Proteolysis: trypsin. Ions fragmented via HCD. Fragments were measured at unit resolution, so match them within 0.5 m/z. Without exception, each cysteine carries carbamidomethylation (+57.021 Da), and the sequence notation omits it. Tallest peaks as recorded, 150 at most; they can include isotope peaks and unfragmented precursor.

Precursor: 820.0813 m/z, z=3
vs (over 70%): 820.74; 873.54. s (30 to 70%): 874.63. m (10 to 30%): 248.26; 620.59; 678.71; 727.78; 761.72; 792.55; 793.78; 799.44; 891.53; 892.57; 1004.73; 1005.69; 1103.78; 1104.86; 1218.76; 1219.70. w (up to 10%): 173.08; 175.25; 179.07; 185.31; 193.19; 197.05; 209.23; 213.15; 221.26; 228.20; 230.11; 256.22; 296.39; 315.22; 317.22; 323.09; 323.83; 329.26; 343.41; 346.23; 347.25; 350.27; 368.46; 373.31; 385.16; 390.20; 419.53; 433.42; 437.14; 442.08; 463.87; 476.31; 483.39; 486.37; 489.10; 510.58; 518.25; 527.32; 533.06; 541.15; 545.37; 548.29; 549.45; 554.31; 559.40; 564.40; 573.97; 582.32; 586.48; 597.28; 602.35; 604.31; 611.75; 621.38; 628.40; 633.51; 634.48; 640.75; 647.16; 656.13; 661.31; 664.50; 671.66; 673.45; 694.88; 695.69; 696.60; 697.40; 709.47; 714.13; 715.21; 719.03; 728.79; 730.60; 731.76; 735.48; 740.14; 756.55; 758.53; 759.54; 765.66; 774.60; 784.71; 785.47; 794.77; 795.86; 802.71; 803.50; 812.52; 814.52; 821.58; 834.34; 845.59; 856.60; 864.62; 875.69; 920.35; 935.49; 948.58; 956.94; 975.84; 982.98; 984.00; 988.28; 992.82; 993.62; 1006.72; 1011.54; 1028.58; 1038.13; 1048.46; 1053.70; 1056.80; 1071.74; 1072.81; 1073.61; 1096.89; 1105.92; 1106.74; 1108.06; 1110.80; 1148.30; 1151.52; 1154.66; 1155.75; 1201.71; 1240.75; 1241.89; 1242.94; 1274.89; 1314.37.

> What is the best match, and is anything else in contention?
RVEYPIDPTM[+15.9949]HVLVGDGSEVTK
ID confidence: very strong, 99%

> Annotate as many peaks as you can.
873.54 → b7
874.63 → b7 13C
793.78 → y15++
1004.73 → y10
792.55 → y8
891.53 → y9
248.26 → y2
620.59 → y6
1005.69 → y10 13C
678.71 → b11++
727.78 → b12++
1218.76 → b10
1103.78 → y11
892.57 → y9 13C
1219.70 → b10 13C
347.25 → y3
784.71 → b13++ or y15-H2O++
758.53 → b6
735.48 → y7
1071.74 → b9
1240.75 → y12
256.22 → b2
856.60 → b7-NH3
759.54 → b6 13C
1072.81 → b9 13C
476.31 → y4
1053.70 → b9-H2O
1241.89 → y12 13C

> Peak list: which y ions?
y2, y3, y4, y6, y7, y8, y9, y10, y11, y12 and y15.

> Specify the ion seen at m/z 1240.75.
The peak at m/z 1240.75 belongs to y12, i.e. the last 12 residues (HVLVGDGSEVTK), charge 1+.